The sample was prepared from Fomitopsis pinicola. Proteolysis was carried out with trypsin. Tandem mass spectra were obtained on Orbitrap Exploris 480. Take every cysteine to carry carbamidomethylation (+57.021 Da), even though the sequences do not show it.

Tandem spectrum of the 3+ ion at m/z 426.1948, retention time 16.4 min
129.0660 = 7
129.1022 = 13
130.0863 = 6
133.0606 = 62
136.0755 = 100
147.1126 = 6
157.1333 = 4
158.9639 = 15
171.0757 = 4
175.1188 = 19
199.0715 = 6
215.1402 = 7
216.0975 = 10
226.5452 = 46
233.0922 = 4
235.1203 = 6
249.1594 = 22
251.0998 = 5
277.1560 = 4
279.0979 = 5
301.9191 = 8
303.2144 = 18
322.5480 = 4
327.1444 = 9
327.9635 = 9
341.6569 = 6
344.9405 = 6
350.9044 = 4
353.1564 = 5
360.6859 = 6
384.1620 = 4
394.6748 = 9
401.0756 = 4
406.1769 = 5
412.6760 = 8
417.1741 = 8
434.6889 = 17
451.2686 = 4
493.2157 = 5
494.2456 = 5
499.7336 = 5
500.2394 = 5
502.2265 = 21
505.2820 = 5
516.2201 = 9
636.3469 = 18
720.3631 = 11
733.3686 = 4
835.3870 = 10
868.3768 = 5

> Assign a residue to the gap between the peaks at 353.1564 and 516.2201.
A residue mass of 163.0633, that of tyrosine (Y), matches the observed gap of 163.0637.

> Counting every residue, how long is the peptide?
Its length is 11 residues.

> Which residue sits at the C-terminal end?
Asparagine, symbol N.

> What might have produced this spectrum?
{"TNHYGHTGYIN": "very strong, 99%"}

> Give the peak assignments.
y1 133.0606
b2 216.0975
b3 353.1564
b4 516.2201
b7 2+ 406.1769
b8 868.3768
b8 2+ 434.6889
b2-NH3 199.0715
Imm-Y 136.0755

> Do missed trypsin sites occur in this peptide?
It has none.

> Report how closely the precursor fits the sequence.
m/z calculated: 426.1950. Resulting error: -0.5 ppm.

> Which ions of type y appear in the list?
y1.

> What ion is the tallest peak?
At m/z 136.0755: Imm-Y, corresponding to the immonium ion of tyrosine.